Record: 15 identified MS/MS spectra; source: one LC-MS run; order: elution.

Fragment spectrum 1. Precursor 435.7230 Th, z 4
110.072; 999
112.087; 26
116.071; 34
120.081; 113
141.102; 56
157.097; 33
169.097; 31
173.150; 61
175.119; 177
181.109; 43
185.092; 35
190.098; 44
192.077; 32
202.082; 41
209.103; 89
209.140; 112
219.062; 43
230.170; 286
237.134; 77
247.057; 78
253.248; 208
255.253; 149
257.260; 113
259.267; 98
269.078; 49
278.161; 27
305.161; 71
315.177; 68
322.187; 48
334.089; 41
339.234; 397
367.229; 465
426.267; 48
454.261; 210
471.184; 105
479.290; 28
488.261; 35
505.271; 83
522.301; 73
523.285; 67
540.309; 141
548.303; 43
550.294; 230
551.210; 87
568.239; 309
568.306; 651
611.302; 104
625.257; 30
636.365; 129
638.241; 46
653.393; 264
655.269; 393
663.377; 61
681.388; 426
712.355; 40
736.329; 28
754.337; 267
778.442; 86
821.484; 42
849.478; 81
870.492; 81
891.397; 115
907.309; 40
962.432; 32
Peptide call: [+229.1629]-HSNIPAHVSPC[+45.9877]FR
Probability correct: 90%
Alternative assignments: none found
Explained peaks:
| m/z | ion |
|---|---|
| 110.072 | imm. H |
| 112.087 | imm. R-NH3 |
| 120.081 | imm. F |
| 141.102 | int(PA-CO) |
| 157.097 | int(SP-CO) |
| 169.097 | int(PA) |
| 175.119 | y1 |
| 181.109 | int(AH-CO) |
| 185.092 | int(SP) |
| 202.082 | int(SN) |
| 209.103 | int(AH) |
| 209.140 | int(HV-CO) |
| 219.062 | int(PC[+45.9877]-CO) |
| 230.170 | intact tag |
| 237.134 | int(HV) |
| 247.057 | int(PC[+45.9877]) |
| 305.161 | y2-NH3 |
| 322.187 | y2 |
| 334.089 | int(SPC[+45.9877]) |
| 339.234 | a1 |
| 367.229 | b1 |
| 426.267 | a2 |
| 454.261 | b2 |
| 471.184 | y3 |
| 540.309 | a3 |
| 550.294 | b3-H2O |
| 551.210 | y4-NH3 |
| 568.239 | y4 |
| 568.306 | b3 |
| 638.241 | y5-NH3 |
| 653.393 | a4 |
| 655.269 | y5 |
| 663.377 | b4-H2O |
| 681.388 | b4 |
| 736.329 | y6-H2O |
| 754.337 | y6 |
| 778.442 | b5 |
| 821.484 | a6 |
| 849.478 | b6 |
| 891.397 | y7 |
| 962.432 | y8 |

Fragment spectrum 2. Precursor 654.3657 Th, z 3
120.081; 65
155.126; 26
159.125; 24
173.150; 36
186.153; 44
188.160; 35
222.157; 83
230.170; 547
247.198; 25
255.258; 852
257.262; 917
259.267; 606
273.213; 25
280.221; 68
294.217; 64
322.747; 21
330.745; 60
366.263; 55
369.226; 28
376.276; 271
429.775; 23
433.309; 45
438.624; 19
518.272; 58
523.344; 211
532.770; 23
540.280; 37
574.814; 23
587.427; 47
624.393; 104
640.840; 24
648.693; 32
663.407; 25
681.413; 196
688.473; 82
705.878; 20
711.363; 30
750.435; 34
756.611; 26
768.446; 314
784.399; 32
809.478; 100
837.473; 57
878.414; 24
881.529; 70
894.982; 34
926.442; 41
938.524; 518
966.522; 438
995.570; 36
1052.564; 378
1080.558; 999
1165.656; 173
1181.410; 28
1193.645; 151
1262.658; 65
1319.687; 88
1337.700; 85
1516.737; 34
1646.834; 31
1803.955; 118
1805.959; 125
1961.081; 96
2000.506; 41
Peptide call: [+229.1629]-K[+229.1629]TC[+45.9877]ENLSGTFK[+229.1629]
Probability correct: 90%
Alternative assignments: none found
Explained peaks:
| m/z | ion |
|---|---|
| 120.081 | imm. F |
| 230.170 | intact tag |
| 294.217 | b1(2+) |
| 376.276 | y1 |
| 523.344 | y2 |
| 587.427 | b1 |
| 624.393 | y3 |
| 640.840 | b7(2+) |
| 648.693 | prec-NH3(3+) |
| 663.407 | y4-H2O |
| 681.413 | y4 |
| 688.473 | b2 |
| 711.363 | b9-NH3(2+) |
| 750.435 | y5-H2O |
| 768.446 | y5 |
| 784.399 | b10-H2O(2+) |
| 809.478 | a3 |
| 837.473 | b3 |
| 881.529 | y6 |
| 938.524 | a4 |
| 966.522 | b4 |
| 995.570 | y7 |
| 1052.564 | a5 |
| 1080.558 | b5 |
| 1193.645 | b6 |
| 1262.658 | b7-H2O |
| 1319.687 | b8-H2O |
| 1337.700 | b8 |
| 1961.081 | prec |

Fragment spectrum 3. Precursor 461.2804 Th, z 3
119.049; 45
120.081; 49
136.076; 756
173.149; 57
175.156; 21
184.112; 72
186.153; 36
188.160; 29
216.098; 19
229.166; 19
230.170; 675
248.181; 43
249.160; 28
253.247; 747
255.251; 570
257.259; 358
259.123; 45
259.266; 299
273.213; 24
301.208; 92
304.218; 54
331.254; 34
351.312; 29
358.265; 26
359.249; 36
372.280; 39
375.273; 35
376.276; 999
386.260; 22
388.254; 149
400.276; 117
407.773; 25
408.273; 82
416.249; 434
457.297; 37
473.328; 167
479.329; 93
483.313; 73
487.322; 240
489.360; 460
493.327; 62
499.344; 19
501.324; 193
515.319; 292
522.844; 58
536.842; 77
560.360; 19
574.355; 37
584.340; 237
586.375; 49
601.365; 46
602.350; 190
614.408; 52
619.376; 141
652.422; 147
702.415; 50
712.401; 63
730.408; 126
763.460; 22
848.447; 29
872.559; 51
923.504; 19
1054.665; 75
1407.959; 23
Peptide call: [TMT6plex]-WVSQYIK[TMT6plex]
Probability correct: 99%
Alternative assignments: none found
Chemical formula: C61[13C]8H106N12[15N]2O15
Precursor mass error: +1.6 ppm
Matched intensity: 54%
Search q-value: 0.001
Explained peaks:
| m/z | ion |
|---|---|
| 136.076 | imm. Y |
| 216.098 | int(SQ) |
| 230.170 | intact tag |
| 358.265 | y1-H2O |
| 359.249 | y1-NH3 |
| 376.276 | y1 |
| 388.254 | a1 |
| 416.249 | b1 |
| 487.322 | a2 |
| 489.360 | y2 |
| 515.319 | b2 |
| 574.355 | a3 |
| 584.340 | b3-H2O |
| 602.350 | b3 |
| 652.422 | y3 |
| 702.415 | a4 |
| 712.401 | b4-H2O |
| 730.408 | b4 |
| 763.460 | y4-NH3 |

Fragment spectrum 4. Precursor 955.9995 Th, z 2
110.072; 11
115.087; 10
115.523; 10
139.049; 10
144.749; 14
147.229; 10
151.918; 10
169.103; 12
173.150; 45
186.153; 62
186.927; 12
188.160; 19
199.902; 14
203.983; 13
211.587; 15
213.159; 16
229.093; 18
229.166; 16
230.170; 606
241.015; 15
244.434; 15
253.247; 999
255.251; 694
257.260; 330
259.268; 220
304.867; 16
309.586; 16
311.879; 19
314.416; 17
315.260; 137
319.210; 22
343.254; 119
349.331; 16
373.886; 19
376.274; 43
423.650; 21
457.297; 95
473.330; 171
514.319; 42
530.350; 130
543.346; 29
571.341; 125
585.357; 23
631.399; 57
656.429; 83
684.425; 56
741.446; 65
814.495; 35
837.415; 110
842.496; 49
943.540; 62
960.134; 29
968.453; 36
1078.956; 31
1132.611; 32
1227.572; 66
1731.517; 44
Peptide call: [+229.1629]-LNGGLGTTMGC[+45.9877]TGPK[+229.1629]
Probability correct: 90%
Alternative assignments: none found
Explained peaks:
| m/z | ion |
|---|---|
| 229.093 | int(NGG) |
| 230.170 | intact tag |
| 315.260 | a1 |
| 343.254 | b1 |
| 376.274 | y1 |
| 457.297 | b2 |
| 473.330 | y2 |
| 514.319 | b3 |
| 530.350 | y3 |
| 543.346 | a4 |
| 571.341 | b4 |
| 631.399 | y4 |
| 656.429 | a5 |
| 684.425 | b5 |
| 741.446 | b6 |
| 814.495 | a7 |
| 837.415 | y6 |
| 842.496 | b7 |
| 943.540 | b8 |
| 968.453 | y7 |
| 1227.572 | y10 |

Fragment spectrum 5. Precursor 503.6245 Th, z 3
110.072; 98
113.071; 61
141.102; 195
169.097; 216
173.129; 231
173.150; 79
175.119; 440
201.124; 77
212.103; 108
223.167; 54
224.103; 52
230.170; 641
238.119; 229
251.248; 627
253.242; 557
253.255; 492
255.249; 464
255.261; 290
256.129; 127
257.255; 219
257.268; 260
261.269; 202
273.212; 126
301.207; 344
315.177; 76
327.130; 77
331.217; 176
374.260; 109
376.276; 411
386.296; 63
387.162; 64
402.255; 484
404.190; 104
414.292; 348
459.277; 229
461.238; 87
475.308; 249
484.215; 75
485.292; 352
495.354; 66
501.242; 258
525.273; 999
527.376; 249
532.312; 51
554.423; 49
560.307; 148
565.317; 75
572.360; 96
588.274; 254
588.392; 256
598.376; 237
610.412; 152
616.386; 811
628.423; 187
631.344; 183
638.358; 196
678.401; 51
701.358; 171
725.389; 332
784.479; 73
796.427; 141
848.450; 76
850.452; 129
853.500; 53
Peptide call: [+229.1629]-TATIPASLC[+45.9877]K[+229.1629]
Probability correct: 90%
Alternative assignments: none found
Explained peaks:
| m/z | ion |
|---|---|
| 230.170 | intact tag |
| 238.119 | int(PAS-H2O) |
| 256.129 | int(PAS) |
| 331.217 | b1 |
| 374.260 | a2 |
| 376.276 | y1 |
| 402.255 | b2 |
| 475.308 | a3 |
| 485.292 | b3-H2O |
| 525.273 | y2 |
| 588.392 | a4 |
| 598.376 | b4-H2O |
| 616.386 | b4 |
| 638.358 | y3 |
| 725.389 | y4 |
| 784.479 | b6 |
| 796.427 | y5 |
| 853.500 | b7-H2O |

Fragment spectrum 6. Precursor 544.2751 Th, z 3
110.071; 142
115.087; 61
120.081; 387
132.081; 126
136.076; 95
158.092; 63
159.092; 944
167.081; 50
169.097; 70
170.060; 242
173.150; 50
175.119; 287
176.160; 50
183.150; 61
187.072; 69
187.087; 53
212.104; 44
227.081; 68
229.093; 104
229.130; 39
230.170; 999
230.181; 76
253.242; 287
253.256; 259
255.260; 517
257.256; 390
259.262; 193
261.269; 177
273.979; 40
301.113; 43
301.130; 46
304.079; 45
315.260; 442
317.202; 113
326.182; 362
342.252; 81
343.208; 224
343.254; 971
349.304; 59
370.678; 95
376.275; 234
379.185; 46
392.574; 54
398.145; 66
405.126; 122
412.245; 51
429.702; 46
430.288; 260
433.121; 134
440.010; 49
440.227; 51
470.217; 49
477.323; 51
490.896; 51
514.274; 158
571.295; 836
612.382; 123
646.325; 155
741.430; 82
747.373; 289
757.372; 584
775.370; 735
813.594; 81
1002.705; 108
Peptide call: [+229.1629]-IPC[+45.9877]GEVWGGNPAR
Probability correct: 90%
Alternative assignments: none found
Explained peaks:
| m/z | ion |
|---|---|
| 158.092 | y1-NH3 |
| 159.092 | imm. W |
| 169.097 | int(PA) |
| 175.119 | y1 |
| 187.072 | int(GE) |
| 212.104 | int(NP) |
| 229.093 | int(GGN) |
| 229.130 | y4(2+) |
| 230.170 | intact tag |
| 301.130 | int(WGG) |
| 304.079 | int(PC[+45.9877]G) |
| 315.260 | a1 |
| 326.182 | y3-NH3 |
| 343.208 | y3 |
| 343.254 | b1 |
| 370.678 | y7-NH3(2+) |
| 433.121 | int(PC[+45.9877]GE) |
| 440.227 | y4-NH3 |
| 514.274 | y5 |
| 571.295 | y6 |
| 646.325 | b4 |
| 747.373 | a5 |
| 757.372 | y7 |
| 775.370 | b5 |

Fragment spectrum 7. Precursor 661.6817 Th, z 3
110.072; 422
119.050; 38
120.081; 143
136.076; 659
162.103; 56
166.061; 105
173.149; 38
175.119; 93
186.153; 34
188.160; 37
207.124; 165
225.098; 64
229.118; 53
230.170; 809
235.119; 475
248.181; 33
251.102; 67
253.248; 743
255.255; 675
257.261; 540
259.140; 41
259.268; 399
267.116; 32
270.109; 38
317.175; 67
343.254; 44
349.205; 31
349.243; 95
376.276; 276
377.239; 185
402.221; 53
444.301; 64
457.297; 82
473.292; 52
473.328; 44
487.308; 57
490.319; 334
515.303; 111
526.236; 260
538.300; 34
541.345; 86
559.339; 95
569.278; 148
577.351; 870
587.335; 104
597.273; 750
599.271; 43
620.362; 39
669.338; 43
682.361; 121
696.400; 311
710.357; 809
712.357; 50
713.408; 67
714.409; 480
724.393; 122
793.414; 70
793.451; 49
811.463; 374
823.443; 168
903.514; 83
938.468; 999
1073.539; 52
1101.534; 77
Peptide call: [+229.1629]-FC[+45.9877]ALIDYAPHSNK[+229.1629]
Probability correct: 90%
Alternative assignments: none found
Explained peaks:
| m/z | ion |
|---|---|
| 110.072 | imm. H |
| 120.081 | imm. F |
| 136.076 | imm. Y |
| 207.124 | int(PH-CO) |
| 225.098 | int(HS) |
| 229.118 | int(ID) |
| 230.170 | intact tag |
| 235.119 | int(PH) |
| 349.243 | a1 |
| 376.276 | y1 |
| 377.239 | b1 |
| 473.292 | y2-NH3 |
| 490.319 | y2 |
| 526.236 | b2 |
| 559.339 | y3-H2O |
| 569.278 | a3 |
| 577.351 | y3 |
| 597.273 | b3 |
| 682.361 | a4 |
| 696.400 | y4-H2O |
| 710.357 | b4 |
| 714.409 | y4 |
| 793.451 | y5-H2O |
| 811.463 | y5 |
| 823.443 | b5 |
| 938.468 | b6 |
| 1073.539 | a7 |
| 1101.534 | b7 |

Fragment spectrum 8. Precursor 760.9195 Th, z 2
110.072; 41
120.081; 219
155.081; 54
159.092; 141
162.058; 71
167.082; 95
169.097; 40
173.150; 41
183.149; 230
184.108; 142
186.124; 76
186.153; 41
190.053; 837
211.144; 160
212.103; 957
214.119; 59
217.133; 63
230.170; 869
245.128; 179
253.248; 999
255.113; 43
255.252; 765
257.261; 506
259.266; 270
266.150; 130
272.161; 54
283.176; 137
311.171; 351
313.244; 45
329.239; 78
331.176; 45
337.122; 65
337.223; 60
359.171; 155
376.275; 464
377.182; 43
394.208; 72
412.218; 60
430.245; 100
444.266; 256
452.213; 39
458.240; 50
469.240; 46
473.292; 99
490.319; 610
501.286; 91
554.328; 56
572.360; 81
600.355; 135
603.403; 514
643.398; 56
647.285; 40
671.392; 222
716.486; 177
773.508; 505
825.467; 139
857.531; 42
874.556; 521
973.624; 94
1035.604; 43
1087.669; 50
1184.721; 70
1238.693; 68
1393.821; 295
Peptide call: [Acetyl]-M[Oxidation]FPNVTGLLNK[TMT6plex]
Probability correct: 99%
Alternative assignments: none found
Chemical formula: C66[13C]4H114N15[15N]O19S
Precursor mass error: -1.8 ppm
Matched intensity: 46%
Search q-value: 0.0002
Explained peaks:
| m/z | ion |
|---|---|
| 120.081 | imm. F |
| 162.058 | a1 |
| 190.053 | b1 |
| 230.170 | intact tag |
| 272.161 | int(TGL) |
| 311.171 | int(PNV) |
| 337.122 | b2 |
| 359.171 | int(FPN) |
| 376.275 | y1 |
| 412.218 | int(PNVT) |
| 458.240 | int(FPNV) |
| 469.240 | int(PNVTG) |
| 473.292 | y2-NH3 |
| 490.319 | y2 |
| 603.403 | y3 |
| 647.285 | b5 |
| 716.486 | y4 |
| 773.508 | y5 |
| 857.531 | y6-NH3 |
| 874.556 | y6 |
| 973.624 | y7 |
| 1087.669 | y8 |
| 1184.721 | y9 |

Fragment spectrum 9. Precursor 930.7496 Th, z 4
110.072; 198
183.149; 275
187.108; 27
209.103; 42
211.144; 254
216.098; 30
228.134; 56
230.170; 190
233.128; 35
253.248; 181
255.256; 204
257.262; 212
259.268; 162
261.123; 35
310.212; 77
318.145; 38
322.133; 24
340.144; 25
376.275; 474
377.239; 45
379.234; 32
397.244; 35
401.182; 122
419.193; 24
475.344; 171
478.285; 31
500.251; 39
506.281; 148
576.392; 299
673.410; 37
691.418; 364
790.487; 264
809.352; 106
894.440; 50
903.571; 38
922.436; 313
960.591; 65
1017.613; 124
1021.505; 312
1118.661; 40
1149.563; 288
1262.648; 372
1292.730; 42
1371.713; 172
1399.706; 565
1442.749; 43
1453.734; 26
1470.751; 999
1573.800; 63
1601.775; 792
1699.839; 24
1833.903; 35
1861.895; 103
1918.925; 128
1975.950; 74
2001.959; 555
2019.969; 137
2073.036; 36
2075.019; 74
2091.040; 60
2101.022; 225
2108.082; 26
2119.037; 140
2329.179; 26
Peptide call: [+229.1629]-FEPC[+45.9877]GLVQLHAMPYGTVPIVSSTGGLVDTVK[+229.1629]
Probability correct: 90%
Alternative assignments: none found
Explained peaks:
| m/z | ion |
|---|---|
| 110.072 | imm. H |
| 183.149 | int(PI-CO) |
| 187.108 | int(VS) |
| 209.103 | int(HA) |
| 211.144 | int(PI) |
| 216.098 | int(TGG) |
| 228.134 | int(VQ) |
| 230.170 | intact tag |
| 233.128 | int(PY-CO) |
| 261.123 | int(PY) |
| 310.212 | int(VPI) |
| 318.145 | int(PYG) |
| 340.144 | int(HAM) |
| 376.275 | y1 |
| 377.239 | b1 |
| 397.244 | int(PIVS) |
| 419.193 | int(PYGT) |
| 475.344 | y2 |
| 478.285 | a2 |
| 506.281 | b2 |
| 576.392 | y3 |
| 673.410 | y4-H2O |
| 691.418 | y4 |
| 790.487 | y5 |
| 809.352 | b5 |
| 894.440 | a6 |
| 903.571 | y6 |
| 922.436 | b6 |
| 960.591 | y7 |
| 1017.613 | y8 |
| 1021.505 | b7 |
| 1118.661 | y9 |
| 1149.563 | b8 |
| 1262.648 | b9 |
| 1292.730 | y11 |
| 1371.713 | a10 |
| 1399.706 | b10 |
| 1442.749 | a11 |
| 1470.751 | b11 |
| 1601.775 | b12 |
| 1833.903 | a14 |
| 1861.895 | b14 |
| 1918.925 | b15 |
| 2001.959 | b16-H2O |
| 2019.969 | b16 |
| 2091.040 | a17 |
| 2101.022 | b17-H2O |
| 2119.037 | b17 |
| 2329.179 | b19 |

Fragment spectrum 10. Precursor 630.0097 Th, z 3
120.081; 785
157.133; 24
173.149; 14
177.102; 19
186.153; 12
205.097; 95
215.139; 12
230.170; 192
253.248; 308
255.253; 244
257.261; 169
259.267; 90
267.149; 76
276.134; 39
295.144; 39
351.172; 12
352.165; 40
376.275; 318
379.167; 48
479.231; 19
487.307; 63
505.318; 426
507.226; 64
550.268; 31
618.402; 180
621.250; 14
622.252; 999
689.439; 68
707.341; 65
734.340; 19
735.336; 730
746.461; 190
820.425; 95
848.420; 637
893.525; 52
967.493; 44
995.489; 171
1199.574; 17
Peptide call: [+229.1629]-C[+45.9877]QDLLFFGALEK[+229.1629]
Probability correct: 90%
Alternative assignments: none found
Explained peaks:
| m/z | ion |
|---|---|
| 120.081 | imm. F |
| 177.102 | int(FG-CO) |
| 205.097 | int(FG) |
| 230.170 | intact tag |
| 267.149 | int(FF-CO) |
| 276.134 | int(FGA) |
| 295.144 | int(FF) |
| 351.172 | a1 |
| 352.165 | int(FFG) |
| 376.275 | y1 |
| 379.167 | b1 |
| 479.231 | a2 |
| 487.307 | y2-H2O |
| 505.318 | y2 |
| 507.226 | b2 |
| 618.402 | y3 |
| 622.252 | b3 |
| 689.439 | y4 |
| 707.341 | a4 |
| 735.336 | b4 |
| 746.461 | y5 |
| 820.425 | a5 |
| 848.420 | b5 |
| 893.525 | y6 |
| 967.493 | a6 |
| 995.489 | b6 |
| 1199.574 | b8 |

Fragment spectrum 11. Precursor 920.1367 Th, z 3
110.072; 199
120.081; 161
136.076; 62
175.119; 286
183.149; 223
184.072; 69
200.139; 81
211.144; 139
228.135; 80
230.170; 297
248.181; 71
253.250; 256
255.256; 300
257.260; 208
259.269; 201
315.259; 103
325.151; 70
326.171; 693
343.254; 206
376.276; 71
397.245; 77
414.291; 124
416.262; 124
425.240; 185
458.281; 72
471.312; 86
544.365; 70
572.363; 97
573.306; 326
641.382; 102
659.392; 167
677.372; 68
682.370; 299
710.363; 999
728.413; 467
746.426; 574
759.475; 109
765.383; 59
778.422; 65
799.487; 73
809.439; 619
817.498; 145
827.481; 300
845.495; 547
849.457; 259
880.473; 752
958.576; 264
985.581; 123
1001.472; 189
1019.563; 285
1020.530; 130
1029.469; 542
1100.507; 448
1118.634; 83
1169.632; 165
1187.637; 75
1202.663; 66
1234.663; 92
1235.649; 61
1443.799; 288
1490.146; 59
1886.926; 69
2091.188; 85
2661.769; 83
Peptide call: [+229.1629]-IDDHVAC[+45.9877]AVAGIMSDANILINTAR
Probability correct: 90%
Alternative assignments: none found
Explained peaks:
| m/z | ion |
|---|---|
| 110.072 | imm. H |
| 175.119 | y1 |
| 228.135 | int(VAG) |
| 230.170 | intact tag |
| 315.259 | a1 |
| 343.254 | b1 |
| 458.281 | b2 |
| 573.306 | b3 |
| 682.370 | a4 |
| 710.363 | b4 |
| 809.439 | b5 |
| 880.473 | b6 |
| 985.581 | y9 |
| 1001.472 | a7 |
| 1029.469 | b7 |
| 1100.507 | b8 |
| 1169.632 | y11-H2O |
| 1187.637 | y11 |

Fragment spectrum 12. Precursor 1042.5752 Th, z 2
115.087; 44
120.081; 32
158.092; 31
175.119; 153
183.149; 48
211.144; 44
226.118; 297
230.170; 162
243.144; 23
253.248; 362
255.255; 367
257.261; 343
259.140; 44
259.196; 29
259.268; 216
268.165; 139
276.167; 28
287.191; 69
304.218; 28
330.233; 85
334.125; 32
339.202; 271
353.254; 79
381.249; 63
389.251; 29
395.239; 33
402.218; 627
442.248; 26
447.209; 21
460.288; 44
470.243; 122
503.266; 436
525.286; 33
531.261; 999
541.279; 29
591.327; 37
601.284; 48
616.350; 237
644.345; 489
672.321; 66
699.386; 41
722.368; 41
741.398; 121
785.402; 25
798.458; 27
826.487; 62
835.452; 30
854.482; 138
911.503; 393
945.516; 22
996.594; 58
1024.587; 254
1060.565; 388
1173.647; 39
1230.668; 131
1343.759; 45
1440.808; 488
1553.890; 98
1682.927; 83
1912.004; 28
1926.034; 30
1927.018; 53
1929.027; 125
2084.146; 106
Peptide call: [TMT6plex]-GDELPLGIPQLMMALTR
Probability correct: 99%
Alternative assignments: none found
Chemical formula: C89[13C]4H159N22[15N]O26S2
Precursor mass error: -0.7 ppm
Matched intensity: 77%
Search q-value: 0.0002
Explained peaks:
| m/z | ion |
|---|---|
| 158.092 | y1-NH3 |
| 175.119 | y1 |
| 183.149 | int(LP-CO) |
| 211.144 | int(LP) |
| 226.118 | int(PQ) |
| 230.170 | intact tag |
| 259.140 | y2-NH3 |
| 259.196 | a1 |
| 268.165 | int(PLG) |
| 276.167 | y2 |
| 287.191 | b1 |
| 334.125 | int(MMA) |
| 339.202 | int(IPQ) |
| 381.249 | int(LPLG) |
| 389.251 | y3 |
| 402.218 | b2 |
| 447.209 | int(LMMA) |
| 460.288 | y4 |
| 470.243 | int(PQLM) |
| 503.266 | a3 |
| 531.261 | b3 |
| 591.327 | y5 |
| 601.284 | int(PQLMM) |
| 616.350 | a4 |
| 644.345 | b4 |
| 672.321 | int(PQLMMA) |
| 722.368 | y6 |
| 741.398 | b5 |
| 826.487 | a6 |
| 835.452 | y7 |
| 854.482 | b6 |
| 911.503 | b7 |
| 996.594 | a8 |
| 1024.587 | b8 |
| 1060.565 | y9 |
| 1173.647 | y10 |
| 1230.668 | y11 |
| 1343.759 | y12 |
| 1440.808 | y13 |
| 1553.890 | y14 |
| 1682.927 | y15 |
| 2084.146 | prec |

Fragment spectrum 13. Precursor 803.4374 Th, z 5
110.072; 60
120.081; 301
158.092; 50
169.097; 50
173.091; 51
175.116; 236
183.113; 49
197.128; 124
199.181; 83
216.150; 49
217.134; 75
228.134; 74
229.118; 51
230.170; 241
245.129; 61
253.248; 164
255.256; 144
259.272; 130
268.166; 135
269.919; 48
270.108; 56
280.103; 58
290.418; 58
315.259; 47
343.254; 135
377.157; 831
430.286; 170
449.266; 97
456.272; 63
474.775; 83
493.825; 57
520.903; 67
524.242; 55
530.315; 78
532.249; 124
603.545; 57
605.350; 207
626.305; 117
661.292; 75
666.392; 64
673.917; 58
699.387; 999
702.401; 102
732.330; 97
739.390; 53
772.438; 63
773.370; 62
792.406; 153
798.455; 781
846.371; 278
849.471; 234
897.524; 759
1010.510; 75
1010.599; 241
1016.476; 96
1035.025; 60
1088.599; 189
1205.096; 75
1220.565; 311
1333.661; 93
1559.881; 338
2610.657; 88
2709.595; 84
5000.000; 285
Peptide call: [TMT6plex]-LSPGDVVIIPAGHPVAITASSNLNLLAFGINAENNER
Probability correct: 90%
Alternative assignments: none found
Chemical formula: C175[13C]4H291N48[15N]O55
Precursor mass error: -2.0 ppm
Matched intensity: 48%
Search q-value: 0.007
Explained peaks:
| m/z | ion |
|---|---|
| 110.072 | imm. H |
| 120.081 | imm. F |
| 158.092 | y1-NH3 |
| 169.097 | int(PA) |
| 173.091 | int(TA) |
| 197.128 | int(PV) |
| 228.134 | int(NL) |
| 230.170 | intact tag |
| 268.166 | int(PVA) |
| 270.108 | int(PGD) |
| 315.259 | a1 |
| 343.254 | b1 |
| 430.286 | b2 |
| 532.249 | y4 |
| 661.292 | y5 |
| 699.387 | b5 |
| 732.330 | y6 |
| 798.455 | b6 |
| 846.371 | y7 |
| 897.524 | b7 |
| 1010.599 | b8 |
| 1016.476 | y9 |

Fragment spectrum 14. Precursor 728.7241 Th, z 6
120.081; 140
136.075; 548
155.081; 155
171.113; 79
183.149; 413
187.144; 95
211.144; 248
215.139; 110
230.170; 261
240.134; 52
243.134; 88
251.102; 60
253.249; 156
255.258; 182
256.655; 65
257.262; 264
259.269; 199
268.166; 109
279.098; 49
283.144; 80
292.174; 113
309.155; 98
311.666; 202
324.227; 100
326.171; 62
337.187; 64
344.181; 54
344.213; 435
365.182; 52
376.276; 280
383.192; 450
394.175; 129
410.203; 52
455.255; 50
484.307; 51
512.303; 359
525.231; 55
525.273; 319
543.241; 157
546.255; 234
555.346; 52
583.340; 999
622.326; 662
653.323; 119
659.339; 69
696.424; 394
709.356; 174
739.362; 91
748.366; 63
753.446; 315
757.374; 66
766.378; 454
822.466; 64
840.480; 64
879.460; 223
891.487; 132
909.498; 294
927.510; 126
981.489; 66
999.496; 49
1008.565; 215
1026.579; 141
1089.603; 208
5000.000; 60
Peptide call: [+229.1629]-NPAALGSSVYFTAPGLDYIPTQTDLTIEIPILGSPC[+45.9877]K[+229.1629]
Probability correct: 90%
Alternative assignments: none found
Explained peaks:
| m/z | ion |
|---|---|
| 120.081 | imm. F |
| 136.075 | imm. Y |
| 155.081 | int(PG) |
| 171.113 | int(LG) |
| 183.149 | int(IP-CO) |
| 187.144 | int(LT-CO) |
| 211.144 | int(IP) |
| 215.139 | int(LT) |
| 230.170 | intact tag |
| 240.134 | int(PAA) |
| 243.134 | int(IE) |
| 251.102 | int(DY-CO) |
| 268.166 | int(PGL) |
| 279.098 | int(DY) |
| 311.666 | y3(2+) |
| 324.227 | int(IPI) |
| 326.171 | int(TIE-H2O) |
| 344.181 | int(TIE) |
| 344.213 | b1 |
| 376.276 | y1 |
| 383.192 | int(PGLD) |
| 484.307 | a3 |
| 512.303 | b3 |
| 525.273 | y2 |
| 543.241 | int(PTQTD) |
| 546.255 | int(PGLDY) |
| 555.346 | a4 |
| 583.340 | b4 |
| 622.326 | y3 |
| 659.339 | int(PGLDYI) |
| 696.424 | b5 |
| 709.356 | y4 |
| 748.366 | y5-H2O |
| 753.446 | b6 |
| 766.378 | y5 |
| 822.466 | b7-H2O |
| 840.480 | b7 |
| 879.460 | y6 |
| 909.498 | b8-H2O |
| 927.510 | b8 |
| 1008.565 | b9-H2O |
| 1026.579 | b9 |
| 1089.603 | y8 |

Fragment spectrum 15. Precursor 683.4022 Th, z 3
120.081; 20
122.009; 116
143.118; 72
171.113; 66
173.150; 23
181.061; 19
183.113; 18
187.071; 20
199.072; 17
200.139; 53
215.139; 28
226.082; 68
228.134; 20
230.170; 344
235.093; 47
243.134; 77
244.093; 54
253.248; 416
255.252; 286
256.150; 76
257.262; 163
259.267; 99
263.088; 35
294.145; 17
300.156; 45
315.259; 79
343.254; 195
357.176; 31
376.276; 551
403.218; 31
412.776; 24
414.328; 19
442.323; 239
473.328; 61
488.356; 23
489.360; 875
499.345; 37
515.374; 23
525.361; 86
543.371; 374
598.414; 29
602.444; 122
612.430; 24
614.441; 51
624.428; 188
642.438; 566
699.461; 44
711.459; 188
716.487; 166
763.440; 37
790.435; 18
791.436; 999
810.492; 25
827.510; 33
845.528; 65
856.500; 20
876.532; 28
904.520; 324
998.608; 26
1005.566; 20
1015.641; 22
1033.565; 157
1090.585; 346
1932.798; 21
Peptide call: [+229.1629]-IVTVC[+45.9877]LEGLENILK[+229.1629]
Probability correct: 90%
Alternative assignments: none found
Explained peaks:
| m/z | ion |
|---|---|
| 143.118 | int(GL-CO) |
| 171.113 | int(GL) |
| 187.071 | int(EG) |
| 200.139 | int(NI-CO) |
| 215.139 | int(LE-CO) |
| 226.082 | int(EN-H2O) |
| 228.134 | int(NI) |
| 230.170 | intact tag |
| 235.093 | int(C[+45.9877]L-CO) |
| 243.134 | int(LE) |
| 244.093 | int(EN) |
| 263.088 | int(C[+45.9877]L) |
| 300.156 | int(LEG) |
| 315.259 | a1 |
| 343.254 | b1 |
| 357.176 | int(LEN) |
| 376.276 | y1 |
| 414.328 | a2 |
| 442.323 | b2 |
| 489.360 | y2 |
| 515.374 | a3 |
| 525.361 | b3-H2O |
| 543.371 | b3 |
| 602.444 | y3 |
| 614.441 | a4 |
| 624.428 | b4-H2O |
| 642.438 | b4 |
| 699.461 | y4-NH3 |
| 716.487 | y4 |
| 763.440 | a5 |
| 791.436 | b5 |
| 845.528 | y5 |
| 904.520 | b6 |
| 998.608 | y7-NH3 |
| 1005.566 | a7 |
| 1015.641 | y7 |
| 1033.565 | b7 |
| 1090.585 | b8 |

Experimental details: Origin (species): Lathyrus oleraceus subsp. oleraceus. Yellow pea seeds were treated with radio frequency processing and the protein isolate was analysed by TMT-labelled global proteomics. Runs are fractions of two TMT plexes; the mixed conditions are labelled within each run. Conditions of this sample: material: seed protein isolate. The digesting enzyme was trypsin. Which instrument? Q Exactive.